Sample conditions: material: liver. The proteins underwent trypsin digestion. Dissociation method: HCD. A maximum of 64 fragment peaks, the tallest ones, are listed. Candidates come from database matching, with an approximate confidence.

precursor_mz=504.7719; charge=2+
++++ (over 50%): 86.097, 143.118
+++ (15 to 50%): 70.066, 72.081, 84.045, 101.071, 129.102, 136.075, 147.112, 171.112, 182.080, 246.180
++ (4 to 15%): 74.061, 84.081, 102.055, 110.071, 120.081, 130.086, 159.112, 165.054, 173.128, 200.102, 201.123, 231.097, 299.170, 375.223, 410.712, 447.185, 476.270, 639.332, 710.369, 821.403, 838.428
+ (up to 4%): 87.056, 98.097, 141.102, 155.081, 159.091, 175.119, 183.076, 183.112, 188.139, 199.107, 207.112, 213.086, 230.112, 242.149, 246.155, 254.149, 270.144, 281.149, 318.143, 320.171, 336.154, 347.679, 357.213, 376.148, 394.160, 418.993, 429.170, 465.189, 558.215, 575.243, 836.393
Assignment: GLQAYTEVK
Estimated probability: 99%
Mods: none | Chemical formula: C45H73N11O15 | Precursor error: +0.5 ppm | Share of listed intensity explained: 77% | Bonds covered: 7 of 8 | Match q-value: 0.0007 | Precursor neutral mass: 1007.529 Da | Cleavage: one end was not made by the enzyme
Fragment annotation:
- y1, 147.112
- y2, 246.180
- y3, 375.223
- y4, 476.270
- y5, 639.332
- y5^2+, 320.171
- y6, 710.369
- y7, 838.428
- b2, 171.112
- b3, 299.170
- y1-18, 129.102
- y1-17, 130.086
- y3-18, 357.213
- y7-17, 821.403
- y7-18^2+, 410.712
- a2, 143.118
- internal-QA, 200.102
- internal-TE-18, 213.086
- internal-TE, 231.097
- internal-LQ, 242.149
- internal-AYT-18, 318.143
- internal-AYT, 336.154
- internal-YTE-18, 376.148
- internal-YTE, 394.160
- V immonium, 72.081
- T immonium, 74.061
- E-18 immonium, 84.045
- K-17 immonium, 84.081
- L/I immonium, 86.097
- Q immonium, 101.071
- E immonium, 102.055
- Y immonium, 136.075